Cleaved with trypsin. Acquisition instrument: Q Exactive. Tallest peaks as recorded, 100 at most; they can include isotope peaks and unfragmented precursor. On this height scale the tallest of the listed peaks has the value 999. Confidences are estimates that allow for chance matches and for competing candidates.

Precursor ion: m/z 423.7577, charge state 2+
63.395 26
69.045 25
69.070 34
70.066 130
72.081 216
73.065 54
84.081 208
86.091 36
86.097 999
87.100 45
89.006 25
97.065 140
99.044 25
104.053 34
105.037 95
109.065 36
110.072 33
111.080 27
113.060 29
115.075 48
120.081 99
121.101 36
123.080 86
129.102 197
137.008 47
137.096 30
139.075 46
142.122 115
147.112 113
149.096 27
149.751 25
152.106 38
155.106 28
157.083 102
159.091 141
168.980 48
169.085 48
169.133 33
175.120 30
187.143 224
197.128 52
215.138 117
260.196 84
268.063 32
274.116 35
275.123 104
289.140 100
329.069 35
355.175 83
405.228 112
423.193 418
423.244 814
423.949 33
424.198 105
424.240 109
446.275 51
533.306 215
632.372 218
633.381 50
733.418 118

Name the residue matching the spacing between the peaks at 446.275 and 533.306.
gap=87.031; residue=serine (S); residue mass=87.032

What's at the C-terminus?
K, lysine.

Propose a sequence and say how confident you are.
LTVSWLK (0.99)

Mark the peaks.
72.081 [imm. V], 84.081 [imm. K-NH3], 86.097 [imm. L/I], 87.100 [imm. L/I M+1], 129.102 [y(1)-H2O], 147.112 [y(1)], 159.091 [imm. W], 187.143 [a(2)], 197.128 [b(2)-H2O], 215.138 [b(2)], 260.196 [y(2)], 274.116 [internal SW], 446.275 [y(3)], 533.306 [y(4)], 632.372 [y(5)], 633.381 [y(5) M+1], 733.418 [y(6)]

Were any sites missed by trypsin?
No.

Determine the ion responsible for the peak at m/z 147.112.
The ion y(1) gives the peak at m/z 147.112; it corresponds to the last residue (K), charge 1+.

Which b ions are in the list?
b2.

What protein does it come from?
Neurofascin (Nfasc, P97685, Rattus norvegicus), residues 553 to 559 (shared; other genes: 2).